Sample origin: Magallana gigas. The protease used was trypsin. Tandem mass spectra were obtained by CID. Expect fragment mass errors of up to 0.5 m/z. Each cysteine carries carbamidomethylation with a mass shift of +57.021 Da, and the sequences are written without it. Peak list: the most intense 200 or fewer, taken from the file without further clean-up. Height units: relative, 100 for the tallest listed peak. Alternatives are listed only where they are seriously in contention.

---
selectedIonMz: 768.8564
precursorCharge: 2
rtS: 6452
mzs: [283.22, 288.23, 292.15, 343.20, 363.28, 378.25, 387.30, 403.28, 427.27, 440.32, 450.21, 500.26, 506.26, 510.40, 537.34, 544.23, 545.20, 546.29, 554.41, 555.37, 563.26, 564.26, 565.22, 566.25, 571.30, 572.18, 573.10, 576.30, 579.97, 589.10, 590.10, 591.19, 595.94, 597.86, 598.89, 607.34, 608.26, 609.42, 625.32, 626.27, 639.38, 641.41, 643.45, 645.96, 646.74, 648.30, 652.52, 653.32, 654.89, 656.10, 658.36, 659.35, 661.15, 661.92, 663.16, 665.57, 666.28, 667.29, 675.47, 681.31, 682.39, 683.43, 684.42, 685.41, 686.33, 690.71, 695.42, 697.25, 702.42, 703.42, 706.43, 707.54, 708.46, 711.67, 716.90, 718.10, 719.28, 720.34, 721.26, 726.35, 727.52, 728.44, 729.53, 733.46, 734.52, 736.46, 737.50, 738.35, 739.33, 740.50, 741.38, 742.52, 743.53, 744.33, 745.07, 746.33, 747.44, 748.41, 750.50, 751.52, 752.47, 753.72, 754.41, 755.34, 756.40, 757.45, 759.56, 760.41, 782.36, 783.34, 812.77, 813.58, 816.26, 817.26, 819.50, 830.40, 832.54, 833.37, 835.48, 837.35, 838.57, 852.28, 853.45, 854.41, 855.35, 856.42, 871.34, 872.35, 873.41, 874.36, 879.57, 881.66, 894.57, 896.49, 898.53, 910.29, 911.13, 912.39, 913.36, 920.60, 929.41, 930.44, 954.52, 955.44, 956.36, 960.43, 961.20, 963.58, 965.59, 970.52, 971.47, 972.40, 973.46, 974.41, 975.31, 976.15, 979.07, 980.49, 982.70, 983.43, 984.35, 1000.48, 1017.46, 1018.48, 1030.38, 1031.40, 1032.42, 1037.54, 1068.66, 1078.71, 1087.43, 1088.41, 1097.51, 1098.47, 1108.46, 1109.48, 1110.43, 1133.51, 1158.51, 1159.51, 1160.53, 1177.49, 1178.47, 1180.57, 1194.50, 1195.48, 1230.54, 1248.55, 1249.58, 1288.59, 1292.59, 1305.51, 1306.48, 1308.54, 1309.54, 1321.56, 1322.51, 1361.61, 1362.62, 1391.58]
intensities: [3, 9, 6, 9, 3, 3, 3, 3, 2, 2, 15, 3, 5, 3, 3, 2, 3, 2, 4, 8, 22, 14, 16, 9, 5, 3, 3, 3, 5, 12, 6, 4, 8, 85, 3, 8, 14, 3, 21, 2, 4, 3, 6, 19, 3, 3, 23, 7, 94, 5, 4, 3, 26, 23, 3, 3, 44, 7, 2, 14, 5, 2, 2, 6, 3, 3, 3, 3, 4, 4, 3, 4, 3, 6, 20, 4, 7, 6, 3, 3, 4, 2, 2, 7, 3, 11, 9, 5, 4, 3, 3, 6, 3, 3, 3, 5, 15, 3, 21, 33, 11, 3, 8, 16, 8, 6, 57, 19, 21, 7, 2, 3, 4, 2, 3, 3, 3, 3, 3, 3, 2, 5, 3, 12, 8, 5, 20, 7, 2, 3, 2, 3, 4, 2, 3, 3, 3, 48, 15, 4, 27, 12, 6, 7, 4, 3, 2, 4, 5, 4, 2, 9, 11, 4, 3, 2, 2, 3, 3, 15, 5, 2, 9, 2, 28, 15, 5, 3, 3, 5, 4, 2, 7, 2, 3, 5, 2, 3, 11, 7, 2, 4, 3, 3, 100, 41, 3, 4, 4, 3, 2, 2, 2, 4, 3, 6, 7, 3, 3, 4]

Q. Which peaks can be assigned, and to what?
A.
343.20 → b3
450.21 → y4
565.22 → y5
597.86 → y11++
607.34 → b6-H2O
608.26 → b6-NH3
609.42 → b6-NH3 M+1
625.32 → b6
626.27 → b6 M+1
645.96 → y12-H2O++
648.30 → y6-H2O
654.89 → y12++
666.28 → y6
667.29 → y6 M+1
754.41 → b7-H2O
755.34 → b7-NH3
756.40 → b7-NH3 M+1
759.56 → precursor-H2O++
854.41 → b8-NH3
855.35 → b8-NH3 M+1
871.34 → b8
872.35 → b8 M+1
912.39 → y8
913.36 → y8 M+1
955.44 → b9-NH3
956.36 → b9-NH3 M+1
972.40 → b9
983.43 → y9
984.35 → y9 M+1
1087.43 → b10
1088.41 → b10 M+1
1097.51 → y10
1098.47 → y10 M+1
1194.50 → y11
1195.48 → y11 M+1
1305.51 → b12
1306.48 → b12 M+1
1308.54 → y12
1309.54 → y12 M+1
1362.62 → b13

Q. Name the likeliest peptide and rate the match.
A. DLNPNAFVTDSMGR (99%)

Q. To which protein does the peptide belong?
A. B box-type domain-containing protein (A0A8W8K3J1), residues 480 to 493 (other genes whose proteins hold it: 1).

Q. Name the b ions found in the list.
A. b3, b6, b8, b9, b10, b12 and b13.

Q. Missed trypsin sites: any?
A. There are none.

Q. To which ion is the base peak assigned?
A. Assignment for m/z 1194.50: y11, i.e. the last 11 residues (PNAFVTDSMGR), charge 1+.